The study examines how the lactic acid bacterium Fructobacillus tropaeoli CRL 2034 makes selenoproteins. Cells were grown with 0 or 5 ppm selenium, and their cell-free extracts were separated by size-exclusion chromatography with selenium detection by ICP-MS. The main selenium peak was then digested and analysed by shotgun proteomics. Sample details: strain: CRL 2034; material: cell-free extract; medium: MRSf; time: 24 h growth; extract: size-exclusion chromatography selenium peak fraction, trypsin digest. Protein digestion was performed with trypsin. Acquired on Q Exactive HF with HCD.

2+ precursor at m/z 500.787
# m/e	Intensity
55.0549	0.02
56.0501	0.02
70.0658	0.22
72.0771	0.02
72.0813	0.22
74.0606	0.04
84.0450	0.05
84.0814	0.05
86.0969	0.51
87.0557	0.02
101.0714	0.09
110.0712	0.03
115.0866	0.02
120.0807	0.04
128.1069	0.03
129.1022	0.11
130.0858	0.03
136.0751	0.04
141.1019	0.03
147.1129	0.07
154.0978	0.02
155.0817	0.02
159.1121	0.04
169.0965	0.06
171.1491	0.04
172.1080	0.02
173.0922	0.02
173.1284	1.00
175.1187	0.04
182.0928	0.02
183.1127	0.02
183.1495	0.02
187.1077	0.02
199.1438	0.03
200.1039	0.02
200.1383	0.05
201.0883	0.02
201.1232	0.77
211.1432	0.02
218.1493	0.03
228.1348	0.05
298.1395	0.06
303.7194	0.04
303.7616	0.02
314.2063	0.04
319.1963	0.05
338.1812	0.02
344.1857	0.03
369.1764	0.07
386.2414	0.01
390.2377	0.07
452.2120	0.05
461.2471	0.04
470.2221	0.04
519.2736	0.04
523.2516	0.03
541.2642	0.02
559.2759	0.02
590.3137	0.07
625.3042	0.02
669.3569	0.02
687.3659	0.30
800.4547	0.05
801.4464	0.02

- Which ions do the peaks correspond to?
  y1: 147.1129
y2: 218.1493
y3: 319.1963
y4: 390.2377
y5: 519.2736
y6: 590.3137
y7: 687.3659
y7(2+): 344.1857
y8: 800.4547
b2: 201.1232
b3: 314.2063
y1-H2O: 129.1022
y1-NH3: 130.0858
y2-H2O: 200.1383
y7-H2O: 669.3569
b2-H2O: 183.1127
a1: 74.0606
a2: 173.1284
internal PA-CO: 141.1019
internal AT-H2O: 155.0817
internal PA: 169.0965
internal AT: 173.0922
internal LP-CO: 183.1495
internal AE: 201.0883
internal LP: 211.1432
internal PAE: 298.1395
internal PAEA: 369.1764
internal PAEAT: 470.2221
internal PAEATA: 541.2642
immonium P: 70.0658
immonium V: 72.0813
immonium E-H2O: 84.0450
immonium K-NH3: 84.0814
immonium L/I: 86.0969

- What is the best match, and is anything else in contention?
  TVLPAEATAK [99%]

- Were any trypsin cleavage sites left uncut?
  No.

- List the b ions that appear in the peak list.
  b2 and b3.

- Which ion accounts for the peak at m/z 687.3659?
  The peak at m/z 687.3659 belongs to y7, i.e. the last 7 residues (PAEATAK), charge 1+.

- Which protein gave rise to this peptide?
  Acetylornithine deacetylase/Succinyl-diaminopimelate desuccinylase or related deacylase (ArgE) (R53137_KAKDMLNK_01080, A0ABN9YUE8), residues 307 to 316; it is shared, with other genes numbering 1.